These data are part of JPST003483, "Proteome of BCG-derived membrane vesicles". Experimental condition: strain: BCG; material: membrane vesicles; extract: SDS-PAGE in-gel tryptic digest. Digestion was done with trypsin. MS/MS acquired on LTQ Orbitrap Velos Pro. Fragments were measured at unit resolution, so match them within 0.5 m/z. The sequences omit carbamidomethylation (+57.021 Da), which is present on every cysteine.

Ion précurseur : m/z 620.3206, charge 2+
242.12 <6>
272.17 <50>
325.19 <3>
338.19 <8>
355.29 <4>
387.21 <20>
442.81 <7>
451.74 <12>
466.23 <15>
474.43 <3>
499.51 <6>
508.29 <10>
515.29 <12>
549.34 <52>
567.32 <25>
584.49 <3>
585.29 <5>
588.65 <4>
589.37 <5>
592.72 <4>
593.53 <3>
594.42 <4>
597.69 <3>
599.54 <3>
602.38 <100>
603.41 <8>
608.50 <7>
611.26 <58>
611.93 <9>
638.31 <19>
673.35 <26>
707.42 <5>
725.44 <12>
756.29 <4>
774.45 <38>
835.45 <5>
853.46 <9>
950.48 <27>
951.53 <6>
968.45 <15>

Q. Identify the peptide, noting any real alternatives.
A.
1) [Gln->pyro-Glu]-QLLQTASQDPR (0.99)

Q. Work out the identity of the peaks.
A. 602.38 y5, 611.26 prec-H2O^2, 549.34 b5-H2O, 272.17 y2, 774.45 y7, 950.48 b9-H2O, 673.35 y6, 567.32 b5, 387.21 y3, 638.31 b6, 466.23 b4, 968.45 b9, 451.74 y8^2, 725.44 b7, 515.29 y4, 508.29 y9^2, 853.46 b8, 338.19 b3, 603.41 y5+i, 707.42 b7-H2O, 585.29 y5-NH3, 835.45 b8-H2O, 756.29 y7-H2O

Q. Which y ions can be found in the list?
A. y2, y3, y4, y5, y6, y7, y8 and y9.

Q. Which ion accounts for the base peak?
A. At m/z 602.38: y5, corresponding to the last 5 residues (SQDPR), charge 1+.

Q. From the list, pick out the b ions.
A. b3, b4, b5, b6, b7, b8 and b9.